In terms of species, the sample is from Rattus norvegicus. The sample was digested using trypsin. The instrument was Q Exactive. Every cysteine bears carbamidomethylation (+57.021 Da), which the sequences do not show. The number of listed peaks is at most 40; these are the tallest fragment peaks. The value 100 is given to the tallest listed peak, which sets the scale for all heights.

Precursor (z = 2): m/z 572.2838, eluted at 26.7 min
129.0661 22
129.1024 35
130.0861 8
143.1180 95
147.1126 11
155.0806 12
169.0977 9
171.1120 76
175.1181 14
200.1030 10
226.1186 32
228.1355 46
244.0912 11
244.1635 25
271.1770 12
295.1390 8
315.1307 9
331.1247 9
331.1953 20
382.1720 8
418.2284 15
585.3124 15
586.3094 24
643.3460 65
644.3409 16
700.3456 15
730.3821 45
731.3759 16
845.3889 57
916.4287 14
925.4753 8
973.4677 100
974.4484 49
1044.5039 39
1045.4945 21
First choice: VAGADSPQSSPK
Match confidence: 99%
Theoretical neutral mass: 1142.5568 Da
Bonds covered: 10 of 11
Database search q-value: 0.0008
Cleavage: one end was not made by the enzyme
Order not fixed by the main ion series: P7-Q8
Fragment annotation: {"y1": 147.1126, "y2": 244.1635, "y3": 331.1953, "y4": 418.2284, "y6": 643.3460, "y7": 730.3821, "y8": 845.3889, "y9": 916.4287, "y10": 973.4677, "y11": 1044.5039, "b2": 171.1120, "b3": 228.1355, "y1-H2O": 129.1024, "y1-NH3": 130.0861, "a2": 143.1180, "int. AG": 129.0661, "int. AGA": 200.1030, "int. PQ": 226.1186, "int. GAD": 244.0912, "int. AGAD": 315.1307, "int. GADS": 331.1247}